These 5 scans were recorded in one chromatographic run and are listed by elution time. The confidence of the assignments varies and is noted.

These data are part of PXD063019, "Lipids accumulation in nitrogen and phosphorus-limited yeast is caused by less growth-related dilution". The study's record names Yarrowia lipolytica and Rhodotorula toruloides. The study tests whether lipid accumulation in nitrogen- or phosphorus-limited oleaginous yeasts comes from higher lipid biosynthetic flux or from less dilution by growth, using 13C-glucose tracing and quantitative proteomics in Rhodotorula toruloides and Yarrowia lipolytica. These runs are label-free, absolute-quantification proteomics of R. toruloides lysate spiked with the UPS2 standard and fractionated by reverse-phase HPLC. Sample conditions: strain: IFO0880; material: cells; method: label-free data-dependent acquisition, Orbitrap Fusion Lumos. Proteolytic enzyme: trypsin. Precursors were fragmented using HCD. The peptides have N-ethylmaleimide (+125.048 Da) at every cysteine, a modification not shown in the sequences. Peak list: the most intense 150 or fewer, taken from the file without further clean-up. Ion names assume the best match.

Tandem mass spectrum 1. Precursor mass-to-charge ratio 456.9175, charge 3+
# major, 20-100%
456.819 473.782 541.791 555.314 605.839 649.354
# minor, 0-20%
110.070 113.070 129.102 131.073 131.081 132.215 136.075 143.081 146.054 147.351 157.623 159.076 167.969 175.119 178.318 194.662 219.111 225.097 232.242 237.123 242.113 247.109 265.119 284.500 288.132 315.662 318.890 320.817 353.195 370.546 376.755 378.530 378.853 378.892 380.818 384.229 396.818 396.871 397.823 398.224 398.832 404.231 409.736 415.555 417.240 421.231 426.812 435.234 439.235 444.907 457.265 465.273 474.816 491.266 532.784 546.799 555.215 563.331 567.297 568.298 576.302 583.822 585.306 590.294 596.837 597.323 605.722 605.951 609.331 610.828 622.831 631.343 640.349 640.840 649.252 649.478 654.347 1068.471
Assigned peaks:
y4 563.33
y6^2 +NR 417.24
y7^2 +L 473.78
y8^2 +Y 555.31
y8^3 370.55
y9^2 +T 605.84
y9^3 404.23
y10^2 +S 649.35
b2 +AS 159.08
y1-18 129.10
y7-17^2 465.27
y8-17^2 546.80
y9-18^2 596.84
y9-17^2 597.32
y10-18^2 640.35
y10-17^2 640.84
b3-18 242.11
a2 131.08
TY-28 internal 237.12
TY-18 internal 247.11
TY internal 265.12
imm Y 136.08
Best match: ASTYLNRPYRK
Assignment confidence: very likely, 95%
Close rivals: none
Bond coverage: 6 of 10; Measured neutral mass: 1367.731 Da

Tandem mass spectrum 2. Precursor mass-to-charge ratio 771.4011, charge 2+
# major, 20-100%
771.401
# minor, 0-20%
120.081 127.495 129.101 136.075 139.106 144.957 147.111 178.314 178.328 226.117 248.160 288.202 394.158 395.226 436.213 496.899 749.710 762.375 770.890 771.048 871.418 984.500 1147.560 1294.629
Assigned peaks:
y1 +K 147.11
y2 +T 248.16
y3 +F 395.23
b7 871.42
b7^2 436.21
b8 +L 984.50
b9 +Y 1147.56
b10 +F 1294.63
y1-18 129.10
imm F 120.08
imm Y 136.08
Best match: RQTELNELYFTK
Assignment confidence: very likely, 90%
Close rivals: none
Bond coverage: 5 of 11; Measured neutral mass: 1540.788 Da

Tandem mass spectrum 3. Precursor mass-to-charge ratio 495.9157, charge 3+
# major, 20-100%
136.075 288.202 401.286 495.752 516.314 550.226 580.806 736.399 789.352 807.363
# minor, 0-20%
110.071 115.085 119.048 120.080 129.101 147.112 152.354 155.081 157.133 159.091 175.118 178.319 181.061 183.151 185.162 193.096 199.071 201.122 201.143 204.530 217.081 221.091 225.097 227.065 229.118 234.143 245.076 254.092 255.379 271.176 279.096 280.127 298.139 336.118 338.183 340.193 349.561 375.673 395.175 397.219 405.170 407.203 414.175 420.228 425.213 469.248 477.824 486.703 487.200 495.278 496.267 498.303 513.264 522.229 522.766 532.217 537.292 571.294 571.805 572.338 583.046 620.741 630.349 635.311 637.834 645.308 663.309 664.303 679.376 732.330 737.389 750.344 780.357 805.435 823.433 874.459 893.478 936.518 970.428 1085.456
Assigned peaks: -
Best match: unassigned
Measured neutral mass: 1484.725 Da

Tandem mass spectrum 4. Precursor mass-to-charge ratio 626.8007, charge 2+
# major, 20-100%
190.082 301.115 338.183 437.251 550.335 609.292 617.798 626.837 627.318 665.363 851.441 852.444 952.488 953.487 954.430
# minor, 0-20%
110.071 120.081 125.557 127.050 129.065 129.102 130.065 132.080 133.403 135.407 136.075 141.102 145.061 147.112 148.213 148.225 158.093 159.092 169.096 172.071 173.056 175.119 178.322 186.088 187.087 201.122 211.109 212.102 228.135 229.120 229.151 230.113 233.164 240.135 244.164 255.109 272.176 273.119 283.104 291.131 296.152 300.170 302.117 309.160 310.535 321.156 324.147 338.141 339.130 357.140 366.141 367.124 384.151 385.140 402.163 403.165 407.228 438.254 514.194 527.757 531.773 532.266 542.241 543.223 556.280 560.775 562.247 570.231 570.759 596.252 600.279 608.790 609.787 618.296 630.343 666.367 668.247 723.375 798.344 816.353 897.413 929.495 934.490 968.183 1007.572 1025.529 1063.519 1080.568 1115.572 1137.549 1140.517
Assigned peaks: -
Best match: none found
Measured neutral mass: 1251.587 Da

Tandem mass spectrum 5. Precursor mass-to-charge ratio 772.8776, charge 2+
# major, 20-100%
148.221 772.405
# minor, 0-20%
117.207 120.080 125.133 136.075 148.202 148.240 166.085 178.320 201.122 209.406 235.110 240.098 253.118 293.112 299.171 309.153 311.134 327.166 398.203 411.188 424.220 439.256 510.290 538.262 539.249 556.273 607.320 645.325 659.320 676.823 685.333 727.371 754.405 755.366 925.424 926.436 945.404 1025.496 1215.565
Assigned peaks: -
Best match: no confident match
Measured neutral mass: 1543.741 Da